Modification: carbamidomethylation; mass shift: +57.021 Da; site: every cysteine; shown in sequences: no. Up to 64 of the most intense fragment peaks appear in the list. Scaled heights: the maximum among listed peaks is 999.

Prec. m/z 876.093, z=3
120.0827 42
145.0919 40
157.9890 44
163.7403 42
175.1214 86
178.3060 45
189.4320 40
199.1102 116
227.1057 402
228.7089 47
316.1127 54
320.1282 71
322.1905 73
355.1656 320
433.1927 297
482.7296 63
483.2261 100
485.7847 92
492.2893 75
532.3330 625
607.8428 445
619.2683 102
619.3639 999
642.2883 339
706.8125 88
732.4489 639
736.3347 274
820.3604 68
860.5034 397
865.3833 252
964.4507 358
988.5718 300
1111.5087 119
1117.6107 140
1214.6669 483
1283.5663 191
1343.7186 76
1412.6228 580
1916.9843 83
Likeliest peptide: PEADSHVEVFGDEPEQQLSPIFR (99%)
Modified residues: none | Monoisotopic mass: 2625.2347 Da | Share of listed intensity explained: 93% | Source protein: Neurensin-2 (NRSN2, Q9GZP1) | Position in protein: 153-175 | Residues whose order the peaks leave open: P1-E2, A3-V7, G11-D12, P20-I21
Peak assignments:
120.0827 42 F immonium
145.0919 40 ?
157.9890 44 ?
163.7403 42 ?
175.1214 86 y1+
178.3060 45 ?
189.4320 40 ?
199.1102 116 a2+
227.1057 402 b2+
228.7089 47 ?
316.1127 54 ?
320.1282 71 int FGD
322.1905 73 y2+
355.1656 320 int PEQ
433.1927 297 b8++
482.7296 63 b9++
483.2261 100 int PEQQ
485.7847 92 y8-H2O++
492.2893 75 ?
532.3330 625 y4+
607.8428 445 y10++
619.2683 102 ?
619.3639 999 y5+
642.2883 339 b12++
706.8125 88 b13++
732.4489 639 y6+
736.3347 274 b7+
820.3604 68 ?
860.5034 397 y7+
865.3833 252 b8+
964.4507 358 b9+
988.5718 300 y8+
1111.5087 119 b10+
1117.6107 140 y9+
1214.6669 483 y10+
1283.5663 191 b12+
1343.7186 76 y11+
1412.6228 580 b13+
1916.9843 83 ?

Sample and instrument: Species sampled: Homo sapiens. Fragmentation method: HCD.